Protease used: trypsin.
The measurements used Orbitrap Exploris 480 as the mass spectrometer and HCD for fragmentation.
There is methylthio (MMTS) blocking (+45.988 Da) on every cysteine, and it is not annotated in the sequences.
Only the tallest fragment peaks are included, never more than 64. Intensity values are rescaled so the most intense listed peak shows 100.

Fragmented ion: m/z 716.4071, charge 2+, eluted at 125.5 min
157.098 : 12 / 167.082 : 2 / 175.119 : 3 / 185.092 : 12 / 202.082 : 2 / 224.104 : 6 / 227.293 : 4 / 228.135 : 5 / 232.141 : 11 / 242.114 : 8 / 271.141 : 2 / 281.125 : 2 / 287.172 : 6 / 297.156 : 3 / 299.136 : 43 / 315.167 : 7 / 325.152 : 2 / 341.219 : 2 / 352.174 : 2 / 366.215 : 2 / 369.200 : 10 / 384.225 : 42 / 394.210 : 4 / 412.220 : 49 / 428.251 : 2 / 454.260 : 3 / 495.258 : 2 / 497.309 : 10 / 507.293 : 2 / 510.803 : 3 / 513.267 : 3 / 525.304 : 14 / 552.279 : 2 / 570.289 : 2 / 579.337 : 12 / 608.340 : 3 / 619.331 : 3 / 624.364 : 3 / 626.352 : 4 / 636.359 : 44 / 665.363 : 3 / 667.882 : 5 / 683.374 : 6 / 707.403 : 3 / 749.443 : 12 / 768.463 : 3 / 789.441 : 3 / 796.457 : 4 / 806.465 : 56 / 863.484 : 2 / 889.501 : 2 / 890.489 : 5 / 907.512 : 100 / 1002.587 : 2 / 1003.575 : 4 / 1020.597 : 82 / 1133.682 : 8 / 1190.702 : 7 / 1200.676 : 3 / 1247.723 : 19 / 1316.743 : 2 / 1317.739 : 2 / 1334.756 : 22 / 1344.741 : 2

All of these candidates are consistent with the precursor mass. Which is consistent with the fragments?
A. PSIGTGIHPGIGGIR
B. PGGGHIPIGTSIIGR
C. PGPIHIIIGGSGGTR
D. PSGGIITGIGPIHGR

D = PSGGIITGIGPIHGR.

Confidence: 99%
What each peak is: y1 = 175.119, y2 = 232.141, y3 = 369.200, y5 = 579.337, y6 = 636.359, y7 = 749.443, y8 = 806.465, y9 = 907.512, y9++ = 454.260, y10 = 1020.597, y10++ = 510.803, y11 = 1133.682, y12 = 1190.702, y13 = 1247.723, y13++ = 624.364, y14 = 1334.756, y14++ = 667.882, b2 = 185.092, b3 = 242.114, b4 = 299.136, b5 = 412.220, b6 = 525.304, b7 = 626.352, b8 = 683.374, b9 = 796.457, b13 = 1200.676, y3-NH3 = 352.174, y6-NH3 = 619.331, y8-NH3 = 789.441, y9-H2O = 889.501, y9-NH3 = 890.489, y10-H2O = 1002.587, y10-NH3 = 1003.575, y14-H2O = 1316.743, y14-NH3 = 1317.739, b2-H2O = 167.082, b3-H2O = 224.104, b4-H2O = 281.125, b5-H2O = 394.210, b6-H2O = 507.293, b7-H2O = 608.340, b8-H2O = 665.363, a2 = 157.098, a4 = 271.141, a5 = 384.225, a6 = 497.309, a9 = 768.463, precursor-H2O++ = 707.403, internal-SGG = 202.082, internal-GGI = 228.135, internal-SGGI = 315.167, internal-GGII = 341.219